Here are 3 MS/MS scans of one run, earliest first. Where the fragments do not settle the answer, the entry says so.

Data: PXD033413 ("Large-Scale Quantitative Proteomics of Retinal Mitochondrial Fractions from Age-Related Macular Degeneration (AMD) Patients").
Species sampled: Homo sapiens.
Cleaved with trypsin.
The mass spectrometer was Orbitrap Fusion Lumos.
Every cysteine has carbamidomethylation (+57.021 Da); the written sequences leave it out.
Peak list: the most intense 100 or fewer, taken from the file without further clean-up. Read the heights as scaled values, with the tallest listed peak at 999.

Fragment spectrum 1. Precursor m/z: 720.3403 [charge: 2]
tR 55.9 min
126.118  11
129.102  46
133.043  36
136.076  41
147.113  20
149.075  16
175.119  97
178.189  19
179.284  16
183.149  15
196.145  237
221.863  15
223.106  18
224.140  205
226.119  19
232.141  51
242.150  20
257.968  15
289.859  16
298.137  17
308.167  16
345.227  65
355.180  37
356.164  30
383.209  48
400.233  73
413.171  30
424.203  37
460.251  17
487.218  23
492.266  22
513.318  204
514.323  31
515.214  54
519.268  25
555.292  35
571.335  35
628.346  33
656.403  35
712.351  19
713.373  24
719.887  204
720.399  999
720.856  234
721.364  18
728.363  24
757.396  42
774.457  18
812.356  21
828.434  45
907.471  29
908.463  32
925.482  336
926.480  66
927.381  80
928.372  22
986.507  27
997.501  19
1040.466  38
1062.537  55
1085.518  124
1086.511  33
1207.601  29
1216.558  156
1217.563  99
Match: no confident match

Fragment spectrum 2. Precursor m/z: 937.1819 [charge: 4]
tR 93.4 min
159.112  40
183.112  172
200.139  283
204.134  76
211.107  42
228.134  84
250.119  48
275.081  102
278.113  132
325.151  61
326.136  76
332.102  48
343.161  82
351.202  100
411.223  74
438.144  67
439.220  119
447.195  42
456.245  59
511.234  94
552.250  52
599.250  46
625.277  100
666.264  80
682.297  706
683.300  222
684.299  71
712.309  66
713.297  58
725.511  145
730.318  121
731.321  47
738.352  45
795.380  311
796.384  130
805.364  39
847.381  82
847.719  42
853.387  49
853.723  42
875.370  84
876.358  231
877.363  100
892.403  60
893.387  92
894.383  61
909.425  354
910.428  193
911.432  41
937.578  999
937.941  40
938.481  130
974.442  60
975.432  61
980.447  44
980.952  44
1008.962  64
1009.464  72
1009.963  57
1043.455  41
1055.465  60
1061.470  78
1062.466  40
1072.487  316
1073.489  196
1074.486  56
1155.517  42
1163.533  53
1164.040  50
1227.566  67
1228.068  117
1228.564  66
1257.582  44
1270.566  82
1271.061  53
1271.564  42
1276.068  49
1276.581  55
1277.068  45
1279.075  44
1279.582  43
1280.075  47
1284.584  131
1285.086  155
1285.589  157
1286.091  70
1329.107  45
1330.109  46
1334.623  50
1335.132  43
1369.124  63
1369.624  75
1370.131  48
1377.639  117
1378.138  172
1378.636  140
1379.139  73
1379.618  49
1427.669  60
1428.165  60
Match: QVDLCNYVSVNGATAHPHIEND(-18.01)GTVYNIGNCFGK (55%) or QVDLCNYVSVNGATAHPHIENDGT(-18.01)VYNIGNCFGK (25%) or QVDLCNYVSVNGATAHPHIE(-18.01)NDGTVYNIGNCFGK (5%)
Too few site-determining ions to place the modification firmly.
Labelled peaks (first sequence): 682.297 (y(6)); 909.425 (y(8)); 1072.487 (y(9)); 795.380 (y(7)); 200.139 (a(2)); 876.358 (b(7)-NH3); 683.300 (y(6) isotope); 1073.489 (y(9) isotope); 910.428 (y(8) isotope); 1378.138 (y(26)^2+ isotope); 1285.589 (y(24)^2+ 2nd isotope); 1285.086 (y(24)^2+ isotope); 1378.636 (y(26)^2+ 2nd isotope); 278.113 (internal NY); 1284.584 (y(24)^2+); 796.384 (y(7) isotope); 730.318 (b(6)); 439.220 (b(4)-NH3); 1377.639 (y(26)^2+); 1228.068 (y(23)^2+ isotope); 275.081 (internal CN); 351.202 (y(3)); 877.363 (b(7)-NH3 isotope); 625.277 (y(5)); 511.234 (y(4)); 893.387 (b(7)); 875.370 (b(7)-H2O); 228.134 (b(2)); 343.161 (b(3)); 1061.470 (b(9)-H2O); 326.136 (b(3)-NH3); 204.134 (y(2)); 1369.624 (y(26)-NH3^2+ isotope); 1379.139 (y(26)^2+ 3rd isotope); 1009.464 (y(18)^2+ isotope); 684.299 (y(6) 2nd isotope); 1286.091 (y(24)^2+ 3rd isotope); 1227.566 (y(23)^2+); 438.144 (internal CNY); 712.309 (b(6)-H2O); 1228.564 (y(23)^2+ 2nd isotope); 1008.962 (y(18)^2+); 1369.124 (y(26)-NH3^2+); 325.151 (b(3)-H2O); 975.432 (b(8)-NH3); 894.383 (b(7) isotope); 892.403 (y(8)-NH3); 974.442 (b(8)-H2O); 1055.465 (y(9)-NH3); 456.245 (b(4)); 713.297 (b(6)-NH3); 1009.963 (y(18)^2+ 2nd isotope); 1074.486 (y(9) 2nd isotope); 1163.533 (y(21)^2+); 1164.040 (y(21)^2+ isotope); 1276.068 (y(24)-NH3^2+); 250.119 (internal NY-CO); 332.102 (internal GNC); 1370.131 (y(26)-NH3^2+ 2nd isotope); 731.321 (b(6) isotope); 1280.075 (b(24)-H2O^2+ 2nd isotope); 599.250 (b(5)-NH3); 1329.107 (b(25)-NH3^2+); 1279.075 (b(24)-H2O^2+); 1279.582 (b(24)-H2O^2+ isotope); 211.107 (b(2)-NH3); 911.432 (y(8) 2nd isotope); 1062.466 (b(9)-H2O isotope)

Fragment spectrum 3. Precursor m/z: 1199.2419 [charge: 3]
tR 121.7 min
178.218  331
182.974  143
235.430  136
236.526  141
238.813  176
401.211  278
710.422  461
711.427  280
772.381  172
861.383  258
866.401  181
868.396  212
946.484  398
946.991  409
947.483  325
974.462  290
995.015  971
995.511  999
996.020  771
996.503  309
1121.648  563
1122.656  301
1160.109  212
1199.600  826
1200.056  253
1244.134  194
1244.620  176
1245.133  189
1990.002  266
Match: AVSYDDTLEDPAPMTPPPSDMGSVPWKPVIPER at M+1 (60%)
Labelled peaks: 995.511 (y(18)^2+ isotope); 995.015 (y(18)^2+); 996.020 (y(18)^2+ 2nd isotope); 1121.648 (y(9)); 710.422 (y(6)); 946.991 (y(17)^2+ isotope); 946.484 (y(17)^2+); 1122.656 (y(9) isotope); 711.427 (y(6) isotope); 401.211 (y(3))